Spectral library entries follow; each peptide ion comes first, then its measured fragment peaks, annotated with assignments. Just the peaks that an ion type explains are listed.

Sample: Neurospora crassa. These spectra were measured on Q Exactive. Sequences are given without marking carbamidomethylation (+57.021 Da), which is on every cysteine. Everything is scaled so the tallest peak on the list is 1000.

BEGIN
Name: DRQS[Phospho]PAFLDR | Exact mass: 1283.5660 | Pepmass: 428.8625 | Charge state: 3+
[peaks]
101.072[76] Q immonium
112.088[135] R-NH3 immonium
120.081[995] F immonium
158.093[245] y1-NH3
175.119[1000] y1
235.111[81] b4-H3PO4^2+
255.109[98] b2-NH3
272.136[81] b2
273.120[78] y2-NH3
283.639[102] b5-H3PO4^2+
290.147[131] y2
403.231[363] y3
469.215[304] b4-H3PO4
550.300[389] y4
566.272[39] b5-H3PO4
621.337[113] y5
637.307[103] b6-H3PO4
END
Confidence: 99%

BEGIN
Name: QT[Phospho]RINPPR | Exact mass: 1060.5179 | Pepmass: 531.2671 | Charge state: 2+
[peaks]
101.072[37] a1
112.087[248] R-NH3 immonium
157.110[128] y1-H2O
158.092[130] y1-NH3
175.119[742] y1
212.103[136] b2-H3PO4
255.146[141] y2-NH3
272.172[353] y2
310.080[110] b2
352.200[119] y3-NH3
369.226[160] y3
465.258[72] y4-H2O
482.279[1000] parent-H3PO4^2+
482.774[733] parent-H3PO4^2+ 13C
595.332[160] b5-H3PO4
END
Confidence: 99%